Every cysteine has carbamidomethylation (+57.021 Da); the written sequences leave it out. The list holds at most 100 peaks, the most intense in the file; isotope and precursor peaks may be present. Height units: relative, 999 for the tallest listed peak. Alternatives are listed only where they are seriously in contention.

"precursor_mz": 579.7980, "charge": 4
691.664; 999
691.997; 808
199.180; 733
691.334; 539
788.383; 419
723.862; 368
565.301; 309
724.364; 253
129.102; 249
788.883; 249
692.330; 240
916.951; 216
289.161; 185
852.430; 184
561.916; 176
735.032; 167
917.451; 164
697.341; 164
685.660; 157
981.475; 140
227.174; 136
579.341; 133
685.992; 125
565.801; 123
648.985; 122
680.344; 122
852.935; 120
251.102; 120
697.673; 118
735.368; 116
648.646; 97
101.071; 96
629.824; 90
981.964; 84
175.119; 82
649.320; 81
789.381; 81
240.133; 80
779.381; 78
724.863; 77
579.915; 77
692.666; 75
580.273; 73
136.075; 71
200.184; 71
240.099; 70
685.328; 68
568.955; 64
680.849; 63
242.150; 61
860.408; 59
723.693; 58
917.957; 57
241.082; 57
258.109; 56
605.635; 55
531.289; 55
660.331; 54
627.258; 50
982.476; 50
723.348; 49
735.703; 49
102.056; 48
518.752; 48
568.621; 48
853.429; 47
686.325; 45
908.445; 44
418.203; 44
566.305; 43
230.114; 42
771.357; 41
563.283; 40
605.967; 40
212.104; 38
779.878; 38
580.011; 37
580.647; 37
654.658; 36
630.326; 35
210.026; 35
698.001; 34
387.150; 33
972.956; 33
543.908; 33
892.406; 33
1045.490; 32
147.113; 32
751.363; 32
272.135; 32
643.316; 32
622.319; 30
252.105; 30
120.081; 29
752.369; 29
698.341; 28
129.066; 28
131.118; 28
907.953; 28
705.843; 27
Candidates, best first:
1) LIQEEKESTELRAEEIENR (0.99)
Explained intensity: 52%; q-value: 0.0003; Residues whose order the peaks leave open: L11-R12, A13-E14
Fragment matches: a2 (199.180); y13++ (788.383); y12++ (723.862); y9++ (565.301); y12++ M+1 (724.364); y13++ M+1 (788.883); y15++ (916.951); y2 (289.161); y14++ (852.430); y18+++ (735.032); y15++ M+1 (917.451); y17+++ (697.341); y16++ (981.475); b2 (227.174); y9++ M+1 (565.801); y11++ (680.344); y14++ M+1 (852.935); y17+++ M+1 (697.673); y18+++ M+1 (735.368); immonium Q (101.071); y10++ (629.824); y1 (175.119); y13++ M+2 (789.381); y13-H2O++ (779.381); y12++ M+2 (724.863); a2 M+1 (200.184); QE-H2O internal (240.099); y14+++ M+1 (568.955); y11++ M+1 (680.849); IQ internal (242.150); y7 (860.408); y15++ M+2 (917.957); QE internal (258.109); y4 (531.289); y5 (660.331); y18+++ M+2 (735.703); immonium E (102.056); y14+++ (568.621); y15-NH3++ (908.445); y3 (418.203); y9++ M+2 (566.305); QE-CO internal (230.114); y6-H2O (771.357); y13-H2O++ M+1 (779.878); y16+++ (654.658); y10++ M+1 (630.326); QEE internal (387.150); y16-NH3++ (972.956); y17++ (1045.490); y2-NH3 (272.135); y15-H2O++ (907.953)

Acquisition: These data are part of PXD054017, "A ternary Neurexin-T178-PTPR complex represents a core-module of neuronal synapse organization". The study covers Mus musculus and Rattus norvegicus. The digest was prepared with trypsin.